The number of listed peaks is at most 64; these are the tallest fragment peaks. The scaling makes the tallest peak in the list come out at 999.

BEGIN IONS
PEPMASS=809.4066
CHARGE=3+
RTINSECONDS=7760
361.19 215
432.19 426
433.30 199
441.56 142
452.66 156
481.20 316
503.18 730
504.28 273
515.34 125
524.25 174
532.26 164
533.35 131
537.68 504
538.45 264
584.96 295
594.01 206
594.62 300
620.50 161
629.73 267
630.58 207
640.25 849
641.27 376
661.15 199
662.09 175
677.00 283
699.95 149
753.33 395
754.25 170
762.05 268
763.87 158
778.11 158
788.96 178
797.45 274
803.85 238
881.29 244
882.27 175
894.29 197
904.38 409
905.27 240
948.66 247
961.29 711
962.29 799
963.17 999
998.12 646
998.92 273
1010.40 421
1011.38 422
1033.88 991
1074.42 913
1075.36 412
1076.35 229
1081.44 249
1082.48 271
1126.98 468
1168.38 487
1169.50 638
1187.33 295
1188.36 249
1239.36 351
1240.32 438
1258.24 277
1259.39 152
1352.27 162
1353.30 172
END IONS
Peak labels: y2 at 361.19; y3 at 432.19; y4 at 503.18; y4 isotope at 504.28; b3 at 532.26; y10++ at 584.96; y11++ at 620.50; b10++ at 629.73; y5 at 640.25; y5 isotope at 641.27; b4 at 661.15; y12++ at 677.00; b12-H2O++ at 699.95; y6 at 753.33; y6 isotope at 754.25; y14++ at 762.05; y7 at 881.29; y7 isotope at 882.27; b6 at 904.38; b6 isotope at 905.27; b7 at 961.29; b16++ at 962.29; b17++ at 998.12; y8 at 1010.40; b18++ at 1033.88; b8 at 1074.42; b8 isotope at 1075.36; y9 at 1081.44; b19++ at 1126.98; y10 at 1168.38; b9-H2O at 1169.50
Proposed peptide: (+229.16)-AC(+57.02)AEQDGILASAEQLHAAWR (almost certain)
Mods: a TMT 6/10/11-plex tag on the N-terminus and carbamidomethylation on C2
Error: -1.3 ppm
Cleavages seen: 16 of 19
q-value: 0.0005

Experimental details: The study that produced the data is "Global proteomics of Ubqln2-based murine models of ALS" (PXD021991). The study's record names Homo sapiens and Mus musculus. Sample details: material: hippocampus; tmt channels: Ubqln2 knockout and wild type littermates mixed; method: TMT10-plex SPS-MS3, Orbitrap Fusion; fraction: 4. Proteolytic enzyme: trypsin. Fragmentation was done with CID. The fragment scans are low resolution (about ±0.5 m/z).